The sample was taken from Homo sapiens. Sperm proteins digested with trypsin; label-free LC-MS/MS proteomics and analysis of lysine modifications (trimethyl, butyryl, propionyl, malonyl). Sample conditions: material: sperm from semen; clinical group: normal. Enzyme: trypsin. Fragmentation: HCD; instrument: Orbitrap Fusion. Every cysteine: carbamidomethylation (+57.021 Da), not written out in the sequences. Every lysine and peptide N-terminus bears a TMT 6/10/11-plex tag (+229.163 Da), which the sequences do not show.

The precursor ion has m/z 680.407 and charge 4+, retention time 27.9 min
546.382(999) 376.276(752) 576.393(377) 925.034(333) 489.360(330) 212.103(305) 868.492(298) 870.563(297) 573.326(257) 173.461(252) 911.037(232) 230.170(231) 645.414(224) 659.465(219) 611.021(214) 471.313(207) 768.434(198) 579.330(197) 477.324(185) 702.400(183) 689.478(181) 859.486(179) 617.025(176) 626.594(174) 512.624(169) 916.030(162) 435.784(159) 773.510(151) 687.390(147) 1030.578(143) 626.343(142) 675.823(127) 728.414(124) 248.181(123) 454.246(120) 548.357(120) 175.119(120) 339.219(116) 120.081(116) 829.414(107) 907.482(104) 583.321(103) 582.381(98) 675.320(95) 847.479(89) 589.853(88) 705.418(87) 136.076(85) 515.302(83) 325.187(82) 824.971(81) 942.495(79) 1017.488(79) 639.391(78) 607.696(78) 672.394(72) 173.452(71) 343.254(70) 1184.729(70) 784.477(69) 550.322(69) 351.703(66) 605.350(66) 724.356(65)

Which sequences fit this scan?
LQPHSN[+0.9840]GKVDLSLPNIGIK (98%)

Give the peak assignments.
y1 +K 376.28
y2 +I 489.36
y3 +G 546.38
y4 +I 659.47
y5 +N 773.51
y6 +P 870.56
y6 2+ 435.78
b1 +L 343.25
b2 +Q 471.31
b6 907.48
b6 2+ 454.25
b10 2+ 768.43
b10 3+ 512.62
b11 2+ +L 824.97
b11 3+ 550.32
b12 2+ +S 868.49
b12 3+ 579.33
b13 2+ +L 925.03
b13 3+ 617.03
b15 2+ +PN 1030.58
b15 3+ 687.39
b9-NH3 2+ 702.40
b12-H2O 2+ 859.49
b13-H2O 2+ 916.03
internal PN 212.10
internal LPN 325.19
whole tag 230.17

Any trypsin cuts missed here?
The count is 1, after K8.

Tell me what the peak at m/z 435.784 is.
Assignment for m/z 435.784: y6 2+, i.e. the last 6 residues (PNIGIK), charge 2+.

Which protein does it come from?
Mevalonate kinase (MVK, Q03426), residues 41 to 59.

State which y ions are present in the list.
y1, y2, y3, y4, y5 and y6.